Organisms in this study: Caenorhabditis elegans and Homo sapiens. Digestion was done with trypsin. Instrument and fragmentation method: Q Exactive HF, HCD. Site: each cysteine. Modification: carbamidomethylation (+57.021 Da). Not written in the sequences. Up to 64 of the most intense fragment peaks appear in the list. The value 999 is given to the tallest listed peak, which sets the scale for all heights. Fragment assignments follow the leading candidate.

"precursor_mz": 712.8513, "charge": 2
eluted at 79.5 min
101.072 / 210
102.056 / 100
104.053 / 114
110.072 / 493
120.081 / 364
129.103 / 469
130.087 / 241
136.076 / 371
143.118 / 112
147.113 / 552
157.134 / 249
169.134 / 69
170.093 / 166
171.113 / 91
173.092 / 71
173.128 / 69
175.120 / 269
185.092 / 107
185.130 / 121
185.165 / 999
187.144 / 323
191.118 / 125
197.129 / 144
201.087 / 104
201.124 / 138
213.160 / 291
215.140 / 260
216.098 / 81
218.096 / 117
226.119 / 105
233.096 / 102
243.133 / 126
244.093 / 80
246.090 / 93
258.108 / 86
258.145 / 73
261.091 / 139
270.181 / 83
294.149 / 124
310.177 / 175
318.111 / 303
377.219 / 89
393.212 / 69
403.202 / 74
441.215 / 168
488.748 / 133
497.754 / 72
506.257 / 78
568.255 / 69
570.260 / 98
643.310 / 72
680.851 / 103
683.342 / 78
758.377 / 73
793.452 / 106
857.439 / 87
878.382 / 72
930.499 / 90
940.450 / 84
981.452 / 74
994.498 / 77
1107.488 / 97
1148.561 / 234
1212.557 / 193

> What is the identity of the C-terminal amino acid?
Lysine, i.e. K.

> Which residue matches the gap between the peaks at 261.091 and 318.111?
A residue mass of 57.021, that of glycine (G), matches the observed gap of 57.020.

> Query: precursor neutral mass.
The expression (m/z − 1.00728) × 2 evaluates to 1423.688 Da.

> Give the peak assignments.
E immonium = 102.056, M immonium = 104.053, H immonium = 110.072, y1-H2O = 129.103, y1-NH3 = 130.087, Y immonium = 136.076, y1 = 147.113, a2 = 233.096, b2 = 261.091, y2 = 310.177, b3 = 318.111, y3-CH4SO = 393.212, y8-H2O^2 = 488.748, y8^2 = 497.754, b5 = 568.255, y5 = 643.310, precursor-CH4SO^2 = 680.851, y7 = 857.439, y8-CH4SO = 930.499, y8 = 994.498

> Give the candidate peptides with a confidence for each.
MEGIHTLSVM[Oxidation]YK (high, 99%)

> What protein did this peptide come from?
Calponin-homology (CH) domain-containing protein (fln-1, U4PBJ9, Caenorhabditis elegans), residues 1822 to 1833.

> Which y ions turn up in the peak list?
y1, y2, y5, y7 and y8.